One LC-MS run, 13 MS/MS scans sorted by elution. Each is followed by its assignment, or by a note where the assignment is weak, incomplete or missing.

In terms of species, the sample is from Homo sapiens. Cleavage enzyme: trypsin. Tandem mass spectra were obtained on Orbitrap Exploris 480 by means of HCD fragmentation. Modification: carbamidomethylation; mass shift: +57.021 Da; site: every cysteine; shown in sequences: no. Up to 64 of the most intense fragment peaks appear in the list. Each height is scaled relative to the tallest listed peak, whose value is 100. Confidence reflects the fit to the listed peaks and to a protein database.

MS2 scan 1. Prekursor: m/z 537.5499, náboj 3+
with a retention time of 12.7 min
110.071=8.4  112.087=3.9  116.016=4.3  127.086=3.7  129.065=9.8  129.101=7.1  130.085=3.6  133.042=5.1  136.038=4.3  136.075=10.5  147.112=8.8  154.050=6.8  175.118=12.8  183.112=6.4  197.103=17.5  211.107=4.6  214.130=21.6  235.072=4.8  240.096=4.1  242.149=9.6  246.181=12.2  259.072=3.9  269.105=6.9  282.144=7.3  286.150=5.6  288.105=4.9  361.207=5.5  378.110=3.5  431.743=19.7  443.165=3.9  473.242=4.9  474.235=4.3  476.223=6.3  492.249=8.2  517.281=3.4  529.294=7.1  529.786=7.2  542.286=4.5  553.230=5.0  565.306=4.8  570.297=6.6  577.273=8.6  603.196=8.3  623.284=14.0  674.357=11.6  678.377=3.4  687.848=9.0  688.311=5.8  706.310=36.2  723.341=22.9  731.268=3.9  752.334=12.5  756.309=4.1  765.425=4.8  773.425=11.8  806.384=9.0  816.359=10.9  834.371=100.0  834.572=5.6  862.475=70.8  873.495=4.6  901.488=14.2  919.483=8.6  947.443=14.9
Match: MHSSCQQEMMDVK (90%)
PTMs: only the fixed ones
Measured neutral mass: 1609.628 Da
Identified fragments:
623.284 y5+
752.334 y6+
246.181 y2+
147.112 y1+
110.071 immonium H
603.196 b5+
492.249 y4+
129.101 y1-H2O+
269.105 b2+
361.207 y3+
133.042 immonium C(cam)
474.235 y4-H2O+
443.165 b4+
731.268 b6+
130.085 y1-NH3+

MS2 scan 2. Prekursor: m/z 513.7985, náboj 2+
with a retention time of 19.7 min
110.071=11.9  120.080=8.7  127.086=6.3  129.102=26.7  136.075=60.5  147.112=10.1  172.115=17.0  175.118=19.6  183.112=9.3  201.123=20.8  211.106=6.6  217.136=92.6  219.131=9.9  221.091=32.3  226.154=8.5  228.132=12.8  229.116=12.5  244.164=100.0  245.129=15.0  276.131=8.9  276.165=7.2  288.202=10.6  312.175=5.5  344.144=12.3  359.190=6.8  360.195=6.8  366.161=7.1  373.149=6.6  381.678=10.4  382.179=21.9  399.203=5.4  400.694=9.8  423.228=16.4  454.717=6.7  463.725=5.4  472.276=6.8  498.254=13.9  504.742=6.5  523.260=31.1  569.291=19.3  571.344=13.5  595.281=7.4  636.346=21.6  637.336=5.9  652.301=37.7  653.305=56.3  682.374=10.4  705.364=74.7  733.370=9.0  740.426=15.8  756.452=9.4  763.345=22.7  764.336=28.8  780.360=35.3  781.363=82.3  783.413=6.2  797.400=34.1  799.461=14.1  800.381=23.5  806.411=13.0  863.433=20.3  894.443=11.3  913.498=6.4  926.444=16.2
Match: LNGK[Carbamyl]VIDPK (40%)
Measured neutral mass: 1025.582 Da
Identified fragments:
244.164 y2+
129.102 y1-H2O+
799.461 y7+
571.344 y5+
228.132 b2+
147.112 y1+
226.154 y2-H2O+
472.276 y4+
359.190 y3+
211.106 b2-NH3+
913.498 y8+

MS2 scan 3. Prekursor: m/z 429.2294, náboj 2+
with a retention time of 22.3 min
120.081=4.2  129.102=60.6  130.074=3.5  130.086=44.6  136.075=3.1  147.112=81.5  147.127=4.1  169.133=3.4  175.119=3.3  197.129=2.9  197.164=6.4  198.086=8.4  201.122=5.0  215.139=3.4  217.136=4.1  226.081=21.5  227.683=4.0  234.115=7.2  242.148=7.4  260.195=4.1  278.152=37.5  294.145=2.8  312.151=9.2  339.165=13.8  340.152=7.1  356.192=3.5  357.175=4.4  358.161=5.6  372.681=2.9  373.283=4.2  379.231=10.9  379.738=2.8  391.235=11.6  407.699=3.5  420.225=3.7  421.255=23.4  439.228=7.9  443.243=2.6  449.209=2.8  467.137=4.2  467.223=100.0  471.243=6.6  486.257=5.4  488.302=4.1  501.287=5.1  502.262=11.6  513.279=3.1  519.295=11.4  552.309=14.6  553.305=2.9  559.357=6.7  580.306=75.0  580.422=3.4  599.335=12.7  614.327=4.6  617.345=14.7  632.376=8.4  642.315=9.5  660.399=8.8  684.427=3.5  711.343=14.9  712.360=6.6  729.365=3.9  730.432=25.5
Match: QD[Dehydrated]IQIMK (90%)
PTMs: dehydration on D2
Measured neutral mass: 856.444 Da
Identified fragments:
467.223 b4+
147.112 y1+
580.306 b5+
129.102 y1-H2O+
130.086 y1-NH3+
278.152 y2+
226.081 b2+
711.343 b6+
552.309 a5+
339.165 b3+
391.235 y3+
502.262 y4-NH3+
519.295 y4+
632.376 y5+
198.086 a2+
439.228 a4+
242.148 int. IQ
712.360 y6-NH3+
420.225 precursor-H2O++
356.192 y6-H2O++
449.209 b4-H2O+

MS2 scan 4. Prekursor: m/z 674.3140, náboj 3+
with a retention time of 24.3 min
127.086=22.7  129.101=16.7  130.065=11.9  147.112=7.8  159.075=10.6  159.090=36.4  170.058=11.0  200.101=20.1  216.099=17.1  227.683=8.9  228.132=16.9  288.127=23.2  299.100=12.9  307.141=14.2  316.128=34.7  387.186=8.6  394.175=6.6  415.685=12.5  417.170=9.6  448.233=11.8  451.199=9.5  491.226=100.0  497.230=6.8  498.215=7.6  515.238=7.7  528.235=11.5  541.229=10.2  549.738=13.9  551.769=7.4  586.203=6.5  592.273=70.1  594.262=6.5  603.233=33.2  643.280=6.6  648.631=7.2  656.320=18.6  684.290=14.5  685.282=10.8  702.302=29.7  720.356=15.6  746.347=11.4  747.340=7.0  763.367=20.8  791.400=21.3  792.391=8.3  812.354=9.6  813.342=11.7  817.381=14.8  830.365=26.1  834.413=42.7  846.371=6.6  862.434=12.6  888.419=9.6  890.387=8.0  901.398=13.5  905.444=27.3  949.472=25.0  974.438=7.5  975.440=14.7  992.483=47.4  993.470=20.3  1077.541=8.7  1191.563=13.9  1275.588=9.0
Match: WETGEVQAQSAAK[Carbamyl]TPSCK (90%)
PTMs: carbamylation on K13
Measured neutral mass: 2019.920 Da
Identified fragments:
491.226 y4+
592.273 y5+
992.483 y9+
834.413 y7+
159.090 immonium W
316.128 b2+
603.233 b5+
702.302 b6+
905.444 y8+
830.365 b7+
288.127 y5-NH3++
763.367 y6+
200.101 int. QA
228.132 int. VQ
129.101 y1-H2O+
817.381 y7-NH3+
975.440 y9-NH3+
684.290 b6-H2O+
307.141 y2+
1191.563 y11+
901.398 b8+
813.342 b7-NH3+
746.347 y6-NH3+
159.075 int. TG
417.170 b3+
888.419 y8-NH3+
812.354 b7-H2O+
387.186 int. TGEV
147.112 y1+
551.769 y10-H2O++
394.175 y3+

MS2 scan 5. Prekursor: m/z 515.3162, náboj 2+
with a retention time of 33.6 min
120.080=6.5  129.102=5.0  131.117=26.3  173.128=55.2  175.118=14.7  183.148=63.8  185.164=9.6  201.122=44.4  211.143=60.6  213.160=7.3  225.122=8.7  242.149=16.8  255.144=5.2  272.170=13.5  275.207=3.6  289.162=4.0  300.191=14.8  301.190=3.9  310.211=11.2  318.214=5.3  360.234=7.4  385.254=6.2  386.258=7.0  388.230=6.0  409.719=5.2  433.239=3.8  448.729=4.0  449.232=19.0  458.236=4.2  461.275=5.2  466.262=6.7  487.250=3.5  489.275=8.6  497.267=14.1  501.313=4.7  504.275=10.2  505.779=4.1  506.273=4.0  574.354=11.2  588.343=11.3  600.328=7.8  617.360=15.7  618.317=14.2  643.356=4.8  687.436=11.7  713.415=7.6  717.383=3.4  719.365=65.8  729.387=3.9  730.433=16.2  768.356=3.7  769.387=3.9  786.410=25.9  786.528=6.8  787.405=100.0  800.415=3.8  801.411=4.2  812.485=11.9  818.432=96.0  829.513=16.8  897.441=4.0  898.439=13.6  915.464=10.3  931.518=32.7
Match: TVVLLADK[Carbamyl]K (90%)
PTMs: carbamylation on K8
Measured neutral mass: 1028.618 Da
Identified fragments:
173.128 a2+
201.122 b2+
829.513 y7+
617.360 y5+
300.191 b3+
812.485 y7-NH3+
504.275 y4+
600.328 y5-NH3+
713.415 y6-NH3+
318.214 y2+
129.102 y1-H2O+
301.190 y2-NH3+
433.239 y3+
487.250 y4-NH3+

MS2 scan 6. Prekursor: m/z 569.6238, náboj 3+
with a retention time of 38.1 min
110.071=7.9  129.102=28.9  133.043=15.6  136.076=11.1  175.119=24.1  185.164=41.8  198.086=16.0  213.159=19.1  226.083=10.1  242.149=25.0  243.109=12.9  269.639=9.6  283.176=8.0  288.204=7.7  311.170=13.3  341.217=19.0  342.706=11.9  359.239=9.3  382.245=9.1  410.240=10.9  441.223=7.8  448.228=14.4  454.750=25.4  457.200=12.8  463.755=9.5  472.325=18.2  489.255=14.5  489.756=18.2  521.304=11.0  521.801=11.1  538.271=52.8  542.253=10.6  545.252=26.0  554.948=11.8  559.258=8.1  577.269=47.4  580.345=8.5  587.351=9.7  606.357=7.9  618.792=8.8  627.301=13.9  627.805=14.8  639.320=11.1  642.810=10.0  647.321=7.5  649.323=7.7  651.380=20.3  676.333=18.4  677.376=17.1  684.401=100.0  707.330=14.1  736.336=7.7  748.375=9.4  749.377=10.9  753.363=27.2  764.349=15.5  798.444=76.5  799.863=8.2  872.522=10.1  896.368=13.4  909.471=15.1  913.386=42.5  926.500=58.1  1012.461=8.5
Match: T[Dehydrated]TGLVGLAVCNTPHER (45%); or TT[Dehydrated]GLVGLAVCNTPHER (45%)
Positional isomers that this scan does not fully resolve.
Measured neutral mass: 1705.850 Da
Identified fragments for the first candidate:
538.271 y4+
913.386 y7+
753.363 y6+
242.149 int. GLA
175.119 y1+
341.217 int. VGLA
133.043 immonium C(cam)
627.805 y11++ 13C
489.255 y13+++
627.301 y11++
896.368 y7-NH3+
457.200 y7++
639.320 y5+
542.253 y9++
269.639 y4++
618.792 y11-NH3++
1012.461 y8+
110.071 immonium H
606.357 b7-H2O+
441.223 y3+
736.336 y6-NH3+

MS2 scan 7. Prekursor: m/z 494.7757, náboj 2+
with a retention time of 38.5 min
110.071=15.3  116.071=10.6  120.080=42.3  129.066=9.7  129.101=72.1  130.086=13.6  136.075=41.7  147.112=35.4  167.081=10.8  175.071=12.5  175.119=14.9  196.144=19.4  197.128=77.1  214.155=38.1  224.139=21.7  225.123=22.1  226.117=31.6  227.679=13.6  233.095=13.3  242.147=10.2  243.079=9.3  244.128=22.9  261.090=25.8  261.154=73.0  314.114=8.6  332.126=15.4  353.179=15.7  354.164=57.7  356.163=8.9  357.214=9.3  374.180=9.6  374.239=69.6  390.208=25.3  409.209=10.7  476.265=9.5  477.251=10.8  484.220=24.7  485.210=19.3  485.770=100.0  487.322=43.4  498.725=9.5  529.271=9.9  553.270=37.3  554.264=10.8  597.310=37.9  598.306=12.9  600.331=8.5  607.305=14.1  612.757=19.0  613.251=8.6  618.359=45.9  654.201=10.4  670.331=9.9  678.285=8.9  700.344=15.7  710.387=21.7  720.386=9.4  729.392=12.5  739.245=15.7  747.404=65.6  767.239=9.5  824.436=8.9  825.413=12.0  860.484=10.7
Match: QLEMILNK (99%)
PTMs: none
Measured neutral mass: 987.537 Da
Identified fragments:
485.770 precursor-H2O++
261.154 y2+
129.101 y1-H2O+
374.239 y3+
747.404 y6+
354.164 b3-NH3+
618.359 y5+
487.322 y4+
214.155 a2+
597.310 b5-H2O+
147.112 y1+
261.090 int. EM
484.220 b4-H2O+
244.128 y2-NH3+
225.123 b2-NH3+
224.139 b2-H2O+
710.387 b6-H2O+
485.210 b4-NH3+
353.179 b3-H2O+
130.086 y1-NH3+
233.095 int. EM-CO
729.392 y6-H2O+
825.413 b7-NH3+
860.484 y7+
242.147 b2+
243.079 int. EM-H2O
357.214 y3-NH3+
824.436 b7-H2O+

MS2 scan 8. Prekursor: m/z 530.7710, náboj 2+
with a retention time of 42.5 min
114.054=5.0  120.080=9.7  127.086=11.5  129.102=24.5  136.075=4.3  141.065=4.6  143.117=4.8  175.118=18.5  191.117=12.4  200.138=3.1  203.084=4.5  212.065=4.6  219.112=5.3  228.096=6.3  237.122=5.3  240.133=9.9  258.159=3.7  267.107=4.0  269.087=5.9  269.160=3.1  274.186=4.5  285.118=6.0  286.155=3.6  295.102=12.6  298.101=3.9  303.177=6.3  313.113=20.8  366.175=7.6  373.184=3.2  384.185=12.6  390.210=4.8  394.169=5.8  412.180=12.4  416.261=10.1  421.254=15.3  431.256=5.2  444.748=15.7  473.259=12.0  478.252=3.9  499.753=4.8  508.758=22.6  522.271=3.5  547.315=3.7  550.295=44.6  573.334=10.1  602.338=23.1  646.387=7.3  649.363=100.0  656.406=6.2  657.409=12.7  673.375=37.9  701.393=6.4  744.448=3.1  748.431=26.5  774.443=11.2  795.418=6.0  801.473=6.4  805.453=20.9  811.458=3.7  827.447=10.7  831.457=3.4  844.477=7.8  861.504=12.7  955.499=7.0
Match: DGT[Dehydrated]GVVEFVR (75%); or D[Dehydrated]GTGVVEFVR (10%)
Positional isomers that this scan does not fully resolve.
Measured neutral mass: 1059.527 Da
Identified fragments for the first candidate:
649.363 y5+
550.295 y4+
748.431 y6+
805.453 y7+
313.113 b4+
175.118 y1+
444.748 y8++
421.254 y3+
384.185 a5+
295.102 b4-H2O+
412.180 b5+
473.259 y9++
240.133 int. T[Dehydrated]GV
120.080 immonium F
228.096 a3+
285.118 a4+
394.169 b5-H2O+
141.065 int. GT[Dehydrated]
274.186 y2+

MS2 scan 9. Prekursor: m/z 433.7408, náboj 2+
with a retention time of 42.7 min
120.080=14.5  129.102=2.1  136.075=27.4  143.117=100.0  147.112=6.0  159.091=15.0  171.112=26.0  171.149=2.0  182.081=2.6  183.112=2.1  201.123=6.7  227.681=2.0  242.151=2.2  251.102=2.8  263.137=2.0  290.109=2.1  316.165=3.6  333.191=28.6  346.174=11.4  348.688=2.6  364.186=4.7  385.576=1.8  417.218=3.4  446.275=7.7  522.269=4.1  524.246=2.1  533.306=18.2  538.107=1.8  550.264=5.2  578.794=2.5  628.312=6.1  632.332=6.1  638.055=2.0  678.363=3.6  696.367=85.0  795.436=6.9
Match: AVYSLWK (99%)
PTMs: none
Measured neutral mass: 865.467 Da
Identified fragments:
143.117 a2+
696.367 y5+
333.191 y2+
136.075 immonium Y
171.112 b2+
533.306 y4+
159.091 immonium W
346.174 int. YSL-H2O
446.275 y3+
795.436 y6+
201.123 int. SL
147.112 y1+
550.264 int. YSLW
364.186 int. YSL
316.165 b3-H2O+
678.363 y5-H2O+
251.102 int. YS
348.688 y5++
183.112 int. SL-H2O
129.102 y1-H2O+
263.137 int. VY

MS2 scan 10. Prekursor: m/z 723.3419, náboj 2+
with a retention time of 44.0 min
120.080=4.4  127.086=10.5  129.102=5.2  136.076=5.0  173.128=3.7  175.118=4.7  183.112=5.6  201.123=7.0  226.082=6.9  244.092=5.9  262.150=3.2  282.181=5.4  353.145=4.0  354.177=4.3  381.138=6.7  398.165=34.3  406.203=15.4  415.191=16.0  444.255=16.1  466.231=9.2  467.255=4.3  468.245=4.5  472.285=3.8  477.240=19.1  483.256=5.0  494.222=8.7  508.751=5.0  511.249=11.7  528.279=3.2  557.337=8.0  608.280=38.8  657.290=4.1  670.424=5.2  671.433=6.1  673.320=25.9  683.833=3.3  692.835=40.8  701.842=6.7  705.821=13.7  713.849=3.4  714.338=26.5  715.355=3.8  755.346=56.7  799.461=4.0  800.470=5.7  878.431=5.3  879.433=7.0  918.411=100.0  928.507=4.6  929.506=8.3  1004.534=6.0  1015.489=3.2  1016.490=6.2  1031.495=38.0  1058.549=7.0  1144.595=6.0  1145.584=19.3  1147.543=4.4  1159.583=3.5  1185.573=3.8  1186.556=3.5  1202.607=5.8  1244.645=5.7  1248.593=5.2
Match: QDK[Carbamyl]IYFMAGSSR (90%)
PTMs: carbamylation on K3
Measured neutral mass: 1444.669 Da
Identified fragments:
918.411 y8+
755.346 y7+
608.280 y6+
1031.495 y9+
398.165 b3-NH3+
714.338 precursor-H2O++
477.240 y5+
415.191 b3+
406.203 y4+
511.249 b4-NH3+
226.082 b2-H2O+
244.092 b2+
136.076 immonium Y
175.118 y1+
120.080 immonium F
1185.573 y10-NH3+
262.150 y2+
528.279 b4+

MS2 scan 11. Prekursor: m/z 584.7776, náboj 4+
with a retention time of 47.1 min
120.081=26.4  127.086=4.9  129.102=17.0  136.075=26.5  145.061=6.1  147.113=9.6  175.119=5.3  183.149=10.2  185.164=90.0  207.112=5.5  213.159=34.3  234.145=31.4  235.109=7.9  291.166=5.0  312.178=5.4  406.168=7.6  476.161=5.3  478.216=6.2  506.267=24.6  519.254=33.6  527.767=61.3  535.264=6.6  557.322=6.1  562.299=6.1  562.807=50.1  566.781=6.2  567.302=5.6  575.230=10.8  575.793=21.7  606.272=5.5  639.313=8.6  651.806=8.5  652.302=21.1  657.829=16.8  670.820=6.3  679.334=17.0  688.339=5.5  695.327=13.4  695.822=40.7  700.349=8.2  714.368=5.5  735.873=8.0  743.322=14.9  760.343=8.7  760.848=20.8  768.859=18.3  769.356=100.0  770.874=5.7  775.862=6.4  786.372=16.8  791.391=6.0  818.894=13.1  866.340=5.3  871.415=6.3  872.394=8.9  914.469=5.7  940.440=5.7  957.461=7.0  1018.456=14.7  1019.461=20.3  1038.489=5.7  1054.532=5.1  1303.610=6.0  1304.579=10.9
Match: SGDSEVYQLGDVSQK[Carbamyl]TTWHR (35%)
Measured neutral mass: 2335.081 Da
Identified fragments:
136.075 immonium Y
679.334 y11++
1018.456 b10-H2O+
575.230 b6+
700.349 y5+
735.873 y12++
535.264 y8-NH3++
670.820 y11-NH3++
145.061 b2+
791.391 y13-NH3++
312.178 y2+
476.161 b5+
866.340 b8+
175.119 y1+

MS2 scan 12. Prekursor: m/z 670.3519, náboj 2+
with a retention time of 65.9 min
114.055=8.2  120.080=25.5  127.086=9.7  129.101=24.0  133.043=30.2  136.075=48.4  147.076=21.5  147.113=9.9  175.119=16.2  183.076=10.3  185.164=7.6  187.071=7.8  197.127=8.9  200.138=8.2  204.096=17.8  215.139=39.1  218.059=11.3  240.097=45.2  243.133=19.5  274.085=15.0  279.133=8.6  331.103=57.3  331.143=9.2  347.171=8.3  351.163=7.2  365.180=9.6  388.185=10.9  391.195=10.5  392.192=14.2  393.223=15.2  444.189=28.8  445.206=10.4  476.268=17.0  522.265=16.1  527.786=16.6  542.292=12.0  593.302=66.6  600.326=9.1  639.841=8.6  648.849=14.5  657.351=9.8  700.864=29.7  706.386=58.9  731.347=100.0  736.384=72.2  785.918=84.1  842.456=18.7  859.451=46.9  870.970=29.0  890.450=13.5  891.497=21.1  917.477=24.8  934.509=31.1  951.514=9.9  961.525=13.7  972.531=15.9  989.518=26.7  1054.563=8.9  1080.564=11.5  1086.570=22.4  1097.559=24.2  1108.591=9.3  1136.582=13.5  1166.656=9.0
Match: ELYGK[Carbamyl]IAEAFR (90%)
PTMs: carbamylation on K5
Measured neutral mass: 1338.689 Da
Identified fragments:
593.302 y5+
706.386 y6+
136.075 immonium Y
215.139 a2+
934.509 y8+
120.080 immonium F
917.477 y8-NH3+
243.133 b2+
175.119 y1+
522.265 y4+
393.223 y3+
392.192 int. YGK[Carbamyl]
388.185 b3-H2O+
445.206 b4-H2O+

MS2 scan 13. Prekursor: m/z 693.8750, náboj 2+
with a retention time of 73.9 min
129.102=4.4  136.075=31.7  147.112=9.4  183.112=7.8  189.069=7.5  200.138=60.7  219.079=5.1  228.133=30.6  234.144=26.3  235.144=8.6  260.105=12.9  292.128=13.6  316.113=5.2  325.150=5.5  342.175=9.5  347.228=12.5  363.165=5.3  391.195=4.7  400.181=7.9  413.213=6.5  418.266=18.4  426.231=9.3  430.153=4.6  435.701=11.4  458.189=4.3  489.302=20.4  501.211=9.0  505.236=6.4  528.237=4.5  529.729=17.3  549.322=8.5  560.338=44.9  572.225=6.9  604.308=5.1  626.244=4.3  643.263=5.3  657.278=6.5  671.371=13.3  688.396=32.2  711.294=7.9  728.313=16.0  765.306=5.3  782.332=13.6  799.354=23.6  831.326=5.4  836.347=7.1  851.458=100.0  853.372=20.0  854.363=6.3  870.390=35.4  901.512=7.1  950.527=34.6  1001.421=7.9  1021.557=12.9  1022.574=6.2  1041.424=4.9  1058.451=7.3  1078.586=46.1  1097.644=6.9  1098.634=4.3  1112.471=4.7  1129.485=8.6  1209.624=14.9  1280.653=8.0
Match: SMAPVSWITPGLK (50%)
Measured neutral mass: 1385.735 Da
Identified fragments:
147.112 y1+
549.322 y10++
901.512 y8+
219.079 b2+
129.102 y1-H2O+